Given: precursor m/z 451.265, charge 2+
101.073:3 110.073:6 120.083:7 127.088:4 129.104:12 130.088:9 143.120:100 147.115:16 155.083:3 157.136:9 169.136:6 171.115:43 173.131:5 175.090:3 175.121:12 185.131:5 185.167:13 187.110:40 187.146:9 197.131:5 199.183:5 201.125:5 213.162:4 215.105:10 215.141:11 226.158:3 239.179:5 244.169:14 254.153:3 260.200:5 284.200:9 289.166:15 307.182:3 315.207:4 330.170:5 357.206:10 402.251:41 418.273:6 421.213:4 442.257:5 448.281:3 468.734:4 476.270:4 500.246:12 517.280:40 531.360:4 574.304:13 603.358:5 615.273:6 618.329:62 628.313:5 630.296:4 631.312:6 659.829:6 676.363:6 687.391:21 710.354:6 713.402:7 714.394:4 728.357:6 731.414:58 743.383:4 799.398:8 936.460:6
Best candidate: GILTDLGGR
Assignment confidence: 99%
Other candidates: none
Mods: none
Molecular formula: C38H68N12O13
Calculated mass: 900.5029 Da
Observed mass: 900.515 Da
Residues the ladder does not order: G1-I2
Ions assigned:
a_2: 143.120
b_2: 171.115
y_1: 175.121
internal LT-CO: 187.146
internal LT-H2O: 197.131
internal LT: 215.141
b_3: 284.200
y_3: 289.166
internal LTD: 330.170
y_7-H2O²⁺: 357.206
y_4: 402.251
precursor-H2O²⁺: 442.257
y_5: 517.280
y_6: 618.329
y_7-H2O: 713.402
y_7-NH3: 714.394
y_7: 731.414

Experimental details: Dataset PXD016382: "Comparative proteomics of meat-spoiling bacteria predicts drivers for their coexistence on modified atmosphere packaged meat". The sample: material: bacterial cells; medium: meat simulation medium; time: exponential growth phase. The proteins had been digested by trypsin. MS/MS on Q Exactive HF-X, fragmentation by HCD.